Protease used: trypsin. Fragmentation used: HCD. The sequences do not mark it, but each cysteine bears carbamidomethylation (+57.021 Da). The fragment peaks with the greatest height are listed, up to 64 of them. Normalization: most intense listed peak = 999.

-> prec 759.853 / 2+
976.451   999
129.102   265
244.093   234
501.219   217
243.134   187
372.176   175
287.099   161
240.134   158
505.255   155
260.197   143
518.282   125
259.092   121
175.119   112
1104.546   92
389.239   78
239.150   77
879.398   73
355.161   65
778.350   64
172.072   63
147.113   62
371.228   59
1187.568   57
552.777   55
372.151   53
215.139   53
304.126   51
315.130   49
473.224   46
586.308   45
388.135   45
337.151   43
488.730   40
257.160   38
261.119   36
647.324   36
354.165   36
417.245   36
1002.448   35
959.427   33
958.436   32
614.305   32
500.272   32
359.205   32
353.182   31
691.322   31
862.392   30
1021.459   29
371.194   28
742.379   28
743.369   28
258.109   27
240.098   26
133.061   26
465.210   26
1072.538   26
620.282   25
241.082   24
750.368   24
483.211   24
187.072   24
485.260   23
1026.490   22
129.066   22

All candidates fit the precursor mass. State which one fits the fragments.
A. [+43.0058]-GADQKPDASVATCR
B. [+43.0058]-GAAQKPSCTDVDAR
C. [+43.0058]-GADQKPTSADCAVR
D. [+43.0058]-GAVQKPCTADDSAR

[+43.0058]-GADQKPTSADCAVR, choice C.

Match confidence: firm, 99%
Fragment ions:
y1 175.119
y4 505.255
y5 620.282
y6 691.322
y7 778.350
y8 879.398
y9 976.451
y9++ 488.730
y10 1104.546
y10++ 552.777
b2 172.072
b3 287.099
y2-NH3 257.160
y9-H2O 958.436
y9-NH3 959.427
internal-ADQ 315.130